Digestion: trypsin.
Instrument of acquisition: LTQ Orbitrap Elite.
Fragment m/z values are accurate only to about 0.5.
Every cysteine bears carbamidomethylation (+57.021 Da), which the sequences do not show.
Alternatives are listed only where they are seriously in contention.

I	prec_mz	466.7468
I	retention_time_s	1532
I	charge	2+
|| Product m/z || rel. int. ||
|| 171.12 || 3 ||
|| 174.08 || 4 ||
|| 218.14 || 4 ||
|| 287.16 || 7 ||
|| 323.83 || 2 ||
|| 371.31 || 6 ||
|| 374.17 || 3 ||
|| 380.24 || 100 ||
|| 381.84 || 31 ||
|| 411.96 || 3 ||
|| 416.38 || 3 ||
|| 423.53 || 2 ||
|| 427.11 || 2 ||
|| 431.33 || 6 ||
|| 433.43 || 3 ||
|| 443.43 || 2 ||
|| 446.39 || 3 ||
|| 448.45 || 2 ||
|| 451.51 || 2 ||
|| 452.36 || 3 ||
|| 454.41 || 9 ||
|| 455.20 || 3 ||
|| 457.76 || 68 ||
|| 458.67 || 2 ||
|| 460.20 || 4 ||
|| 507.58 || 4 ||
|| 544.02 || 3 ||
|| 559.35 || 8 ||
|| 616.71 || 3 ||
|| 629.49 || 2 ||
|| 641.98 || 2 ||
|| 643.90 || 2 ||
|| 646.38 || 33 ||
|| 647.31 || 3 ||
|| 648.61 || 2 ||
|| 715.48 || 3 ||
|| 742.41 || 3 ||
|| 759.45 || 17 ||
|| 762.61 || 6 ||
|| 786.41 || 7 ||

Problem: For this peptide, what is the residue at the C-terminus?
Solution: K (lysine).

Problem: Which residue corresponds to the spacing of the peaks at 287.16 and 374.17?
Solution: The gap comes to 87.01. The residue that fits is serine (S), residue mass 87.03.

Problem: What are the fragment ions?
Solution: 218.14 is y2, 431.33 is y4, 559.35 is y5, 646.38 is y6, 759.45 is y7, 380.24 is y7²⁺, 174.08 is b1, 287.16 is b2, 374.17 is b3, 715.48 is b6, 786.41 is b7, 742.41 is y7-NH3, 457.76 is precursor-H2O²⁺, 647.31 is y6 isotope

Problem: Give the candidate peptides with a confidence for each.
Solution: (ac)-MLSQNVAK (99%)

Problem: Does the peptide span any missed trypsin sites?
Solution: No site was missed.

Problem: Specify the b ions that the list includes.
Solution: b1, b2, b3, b6 and b7.